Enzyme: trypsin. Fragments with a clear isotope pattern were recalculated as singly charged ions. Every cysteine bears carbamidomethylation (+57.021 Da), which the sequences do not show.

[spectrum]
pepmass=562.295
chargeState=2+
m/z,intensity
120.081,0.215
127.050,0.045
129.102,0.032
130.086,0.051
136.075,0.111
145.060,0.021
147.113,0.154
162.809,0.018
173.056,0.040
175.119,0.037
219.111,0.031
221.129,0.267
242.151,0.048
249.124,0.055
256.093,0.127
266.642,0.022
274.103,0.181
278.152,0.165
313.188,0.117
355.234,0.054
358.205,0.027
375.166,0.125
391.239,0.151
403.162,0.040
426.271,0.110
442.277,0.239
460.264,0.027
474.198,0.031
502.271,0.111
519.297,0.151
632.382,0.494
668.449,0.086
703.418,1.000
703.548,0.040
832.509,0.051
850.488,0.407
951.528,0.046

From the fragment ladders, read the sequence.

The uncharged mass of the precursor at m/z 562.295 (2+) is 1122.575 Da.

The y ions, taken from the C-terminus, build up from water plus a proton (19.018):
y1 147.113: +128.095 = K
y2 278.152: +131.039 = M
y3 391.239: +113.087 = L/I
y4 519.297: +128.058 = Q
y5 632.382: +113.085 = L/I
y6 703.418: +71.036 = A
y7 850.488: +147.070 = F
y8 951.528: +101.040 = T
How far from the last y ion to MH+? 172.05 = maybe D + G; order not shown

b series from the N-terminal end, starting value H+ (1.007):
b2 173.056: +172.049 = maybe D + G; order not shown
b3 274.103: +101.047 = T

These singly charged ions give only part of the sequence: {172.049}TFALQLMK. Mass does not tell L from I, so L stands for either.

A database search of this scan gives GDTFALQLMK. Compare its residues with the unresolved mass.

The gap of 172.049 is GD, calculated 172.048.
Whole peptide: calculated 1122.574 Da, measured 1122.575.

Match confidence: high
Ion assignments: y6 (703.418) | y5 (632.382) | y7 (850.488) | int TF-CO (221.129) | Imm-F (120.081) | b3 (274.103) | y2 (278.152) | y1 (147.113) | y4 (519.297) | y3 (391.239) | b3-H2O (256.093) | int ALQ (313.188) | y4-NH3 (502.271) | int ALQL (426.271) | int TF (249.124) | int LQL (355.234) | y1-NH3 (130.086) | int LQ (242.151) | y8 (951.528) | b2 (173.056) | b4-H2O (403.162) | y1-H2O (129.102) | b5-H2O (474.198) | int FA (219.111) | a2 (145.060)